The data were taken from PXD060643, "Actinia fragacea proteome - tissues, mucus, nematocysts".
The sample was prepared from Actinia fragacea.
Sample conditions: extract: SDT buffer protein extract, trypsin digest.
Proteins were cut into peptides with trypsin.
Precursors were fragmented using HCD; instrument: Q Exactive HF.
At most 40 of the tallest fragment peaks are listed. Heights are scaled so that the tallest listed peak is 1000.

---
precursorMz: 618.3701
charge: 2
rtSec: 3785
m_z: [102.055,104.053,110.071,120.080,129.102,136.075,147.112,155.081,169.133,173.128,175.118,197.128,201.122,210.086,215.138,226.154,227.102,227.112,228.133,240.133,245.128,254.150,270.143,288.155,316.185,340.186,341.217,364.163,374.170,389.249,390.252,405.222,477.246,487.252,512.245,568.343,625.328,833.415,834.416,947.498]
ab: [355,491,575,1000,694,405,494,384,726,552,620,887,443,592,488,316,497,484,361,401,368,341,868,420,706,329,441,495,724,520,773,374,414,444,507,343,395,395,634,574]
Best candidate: QVLQVIPAAPVT - doubtful; or VQLQVIPAAPVT - doubtful
The peaks leave doubt about the order of one residue pair.
Explained peaks for the leading candidate: 316.185 is y3 | 201.122 is y2-H2O | 341.217 is b3 | 228.133 is b2 | 102.055 is y1-H2O | 568.343 is b5